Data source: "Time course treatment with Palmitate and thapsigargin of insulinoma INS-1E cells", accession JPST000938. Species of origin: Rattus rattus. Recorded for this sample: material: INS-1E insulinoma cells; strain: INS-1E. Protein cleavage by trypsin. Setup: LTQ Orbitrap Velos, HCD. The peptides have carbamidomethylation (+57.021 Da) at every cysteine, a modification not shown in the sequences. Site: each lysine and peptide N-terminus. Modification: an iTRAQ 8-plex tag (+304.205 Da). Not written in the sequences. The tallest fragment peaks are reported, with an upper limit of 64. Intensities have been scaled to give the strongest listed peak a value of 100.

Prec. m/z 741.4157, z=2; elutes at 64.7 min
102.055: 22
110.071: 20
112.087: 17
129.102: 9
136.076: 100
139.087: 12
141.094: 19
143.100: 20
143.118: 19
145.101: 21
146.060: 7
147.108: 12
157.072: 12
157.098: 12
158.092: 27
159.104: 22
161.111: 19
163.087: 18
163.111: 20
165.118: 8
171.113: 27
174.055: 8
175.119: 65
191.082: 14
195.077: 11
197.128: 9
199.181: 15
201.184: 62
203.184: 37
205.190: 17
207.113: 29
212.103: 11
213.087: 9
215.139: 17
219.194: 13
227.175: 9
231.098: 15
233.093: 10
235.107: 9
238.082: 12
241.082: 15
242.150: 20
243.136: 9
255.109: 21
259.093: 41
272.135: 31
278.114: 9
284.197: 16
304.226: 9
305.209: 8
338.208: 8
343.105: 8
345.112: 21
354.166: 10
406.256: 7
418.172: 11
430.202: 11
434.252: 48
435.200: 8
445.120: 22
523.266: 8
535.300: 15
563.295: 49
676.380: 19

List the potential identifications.
EELIGIAYNR, very high, 99%

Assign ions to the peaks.
102.055 immonium E; 112.087 immonium R-NH3; 136.076 immonium Y; 158.092 y1-NH3; 175.119 y1; 242.150 internal GIA; 272.135 y2-NH3; 284.197 internal LIG; 305.209 whole tag; 406.256 a1; 434.252 b1; 435.200 y3-NH3; 523.266 y4; 535.300 a2; 563.295 b2; 676.380 b3

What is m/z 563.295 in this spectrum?
m/z 563.295 is due to b2, that is, the first 2 residues (EE), charge 1+.

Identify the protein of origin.
FERM domain containing kindlin 2 (Fermt2, A0A8I6G699, Rattus norvegicus), residues 830 to 839 (shared; other genes: 1).

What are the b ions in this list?
b1, b2 and b3.

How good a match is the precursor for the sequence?
A theoretical m/z of 741.4169 puts the error at -1.6 ppm.